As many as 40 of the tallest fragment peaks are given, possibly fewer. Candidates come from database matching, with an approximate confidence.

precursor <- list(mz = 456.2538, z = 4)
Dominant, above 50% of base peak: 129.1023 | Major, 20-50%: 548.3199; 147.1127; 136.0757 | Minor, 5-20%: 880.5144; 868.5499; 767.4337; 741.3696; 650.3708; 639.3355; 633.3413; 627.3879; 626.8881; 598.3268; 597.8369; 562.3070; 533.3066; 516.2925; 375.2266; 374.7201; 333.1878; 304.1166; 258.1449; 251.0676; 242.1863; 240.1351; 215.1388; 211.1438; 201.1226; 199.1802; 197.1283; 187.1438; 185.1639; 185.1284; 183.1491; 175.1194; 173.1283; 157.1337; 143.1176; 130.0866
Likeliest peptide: IKVSEAANELKTYVEK
Confidence: 99%
Elemental formula: C81H136N20O27; Monoisotopic mass: 1820.9884 Da; Share of listed intensity explained: 50%; Backbone bonds with an ion: 10 of 15; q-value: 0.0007; Observed mass: 1820.986 Da; Order not fixed by the main ion series: I1-K2, S4-E5, N8-E9, T12-Y13
Fragment ions: 147.1127 -> y1, 375.2266 -> y3, 639.3355 -> y5, 767.4337 -> y6, 880.5144 -> y7, 562.3070 -> y9²⁺, 633.3413 -> y11²⁺, 741.3696 -> y13²⁺, 242.1863 -> b2, 516.2925 -> b14³⁺, 129.1023 -> y1-H2O, 130.0866 -> y1-NH3, 258.1449 -> y2-H2O, 136.0757 -> Y immonium

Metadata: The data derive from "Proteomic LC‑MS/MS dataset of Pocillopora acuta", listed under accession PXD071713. Biological source: Pocillopora acuta. Recorded for this sample: material: whole larvae (pool of 10); time: planula larva. Peptides were produced with trypsin as the protease. How were the spectra acquired? On Q Exactive HF, using HCD.